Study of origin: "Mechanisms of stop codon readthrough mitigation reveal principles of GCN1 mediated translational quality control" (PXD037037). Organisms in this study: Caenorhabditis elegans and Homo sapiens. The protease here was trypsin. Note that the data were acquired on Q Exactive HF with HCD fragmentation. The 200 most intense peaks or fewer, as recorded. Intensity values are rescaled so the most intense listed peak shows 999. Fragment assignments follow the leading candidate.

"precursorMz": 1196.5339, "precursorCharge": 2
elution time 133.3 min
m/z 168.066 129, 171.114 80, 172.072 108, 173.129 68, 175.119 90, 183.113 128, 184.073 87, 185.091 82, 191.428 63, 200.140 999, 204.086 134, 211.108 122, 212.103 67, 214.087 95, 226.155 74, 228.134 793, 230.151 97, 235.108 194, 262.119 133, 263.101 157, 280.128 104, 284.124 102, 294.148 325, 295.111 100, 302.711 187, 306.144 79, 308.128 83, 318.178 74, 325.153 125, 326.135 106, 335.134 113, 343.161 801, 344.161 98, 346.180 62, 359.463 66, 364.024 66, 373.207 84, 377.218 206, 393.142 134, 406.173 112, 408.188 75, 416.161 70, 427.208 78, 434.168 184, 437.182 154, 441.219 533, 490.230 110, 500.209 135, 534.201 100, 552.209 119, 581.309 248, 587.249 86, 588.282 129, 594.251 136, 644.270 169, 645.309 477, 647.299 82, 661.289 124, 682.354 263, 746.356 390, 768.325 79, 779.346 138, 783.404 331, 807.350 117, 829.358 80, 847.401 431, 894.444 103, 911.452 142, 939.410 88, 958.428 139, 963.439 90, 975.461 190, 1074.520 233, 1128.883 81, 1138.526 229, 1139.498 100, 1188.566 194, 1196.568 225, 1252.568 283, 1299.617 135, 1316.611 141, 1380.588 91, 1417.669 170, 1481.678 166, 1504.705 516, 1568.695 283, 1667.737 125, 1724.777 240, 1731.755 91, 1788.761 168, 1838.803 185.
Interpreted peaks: 294.148 y2 +M(ox)K; 441.219 y3 +F; 588.282 y4 +F; 645.309 y5 +G; 746.356 y6 +T; 847.401 y7 +T; 975.461 y8 +Q; 1138.526 y9 +Y; 1252.568 y10 +N; 1481.678 y12 +TQ; 1568.695 y13 +S; 1731.755 y14 +Y; 1788.761 y15 +G; 1139.498 y19++; 228.134 b2 +NI; 343.161 b3 +D; 490.230 b4 +F; 661.289 b6 +NG; 230.151 y2-CH4SO; 377.218 y3-CH4SO; 581.309 y5-CH4SO; 682.354 y6-CH4SO; 783.404 y7-CH4SO; 958.428 y8-NH3; 1074.520 y9-CH4SO; 1188.566 y10-CH4SO; 1417.669 y12-CH4SO; 1504.705 y13-CH4SO; 211.108 b2-NH3; 325.153 b3-H2O; 326.135 b3-NH3; 587.249 b5-NH3; 644.270 b6-NH3; 200.140 a2; 172.072 NG internal; 235.108 DF-CO internal; 262.119 FN internal; 263.101 DF internal; 295.111 FM(ox) internal; 306.144 TGF internal; 335.134 NGY internal; 406.173 QNY internal; 434.168 DFNG internal; 344.161 b3 iso1
First choice: NIDFNGYSTQNYQTTGFFM(ox)K (secure)
Matched intensity: 68%
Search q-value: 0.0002
Source protein: CUB_2 domain-containing protein (CELE_F54E2.1, Q9TXK1)
Protein positions: 237-256